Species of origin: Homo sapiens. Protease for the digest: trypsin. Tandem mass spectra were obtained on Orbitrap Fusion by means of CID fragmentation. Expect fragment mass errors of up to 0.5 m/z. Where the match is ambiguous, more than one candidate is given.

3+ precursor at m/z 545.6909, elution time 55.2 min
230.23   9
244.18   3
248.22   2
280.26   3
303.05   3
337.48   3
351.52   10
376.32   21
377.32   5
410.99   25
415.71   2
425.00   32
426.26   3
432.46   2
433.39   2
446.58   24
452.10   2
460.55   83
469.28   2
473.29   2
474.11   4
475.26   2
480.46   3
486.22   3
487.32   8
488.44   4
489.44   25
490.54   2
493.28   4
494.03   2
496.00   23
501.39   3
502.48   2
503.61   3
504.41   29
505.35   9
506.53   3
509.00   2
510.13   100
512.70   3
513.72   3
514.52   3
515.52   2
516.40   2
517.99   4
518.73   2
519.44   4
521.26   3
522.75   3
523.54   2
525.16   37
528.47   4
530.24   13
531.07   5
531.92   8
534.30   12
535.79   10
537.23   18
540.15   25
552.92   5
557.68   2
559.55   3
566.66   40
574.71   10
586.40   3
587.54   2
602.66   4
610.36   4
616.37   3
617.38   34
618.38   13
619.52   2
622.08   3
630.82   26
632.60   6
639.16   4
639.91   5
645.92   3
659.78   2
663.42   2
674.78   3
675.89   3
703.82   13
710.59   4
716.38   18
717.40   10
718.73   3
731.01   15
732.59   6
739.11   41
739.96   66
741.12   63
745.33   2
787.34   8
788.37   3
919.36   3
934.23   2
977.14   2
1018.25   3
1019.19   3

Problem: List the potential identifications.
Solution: [TMT6plex]-K[TMT6plex]NFAVLQK[TMT6plex]
Match confidence: confident

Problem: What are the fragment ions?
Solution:
351.52,b2++
376.32,y1
377.32,y1 M+1
425.00,b3++
460.55,b4++
504.41,y2
505.35,y2 M+1
510.13,b5++
525.16,y7++
566.66,b6++
617.38,y3
618.38,y3 M+1
630.82,b7++
716.38,y4
717.40,y4 M+1

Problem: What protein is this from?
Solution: Clustered mitochondria protein homolog (CLUH, O75153), residues 295 to 302.

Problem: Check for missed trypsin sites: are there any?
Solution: Yes, 1: after K1.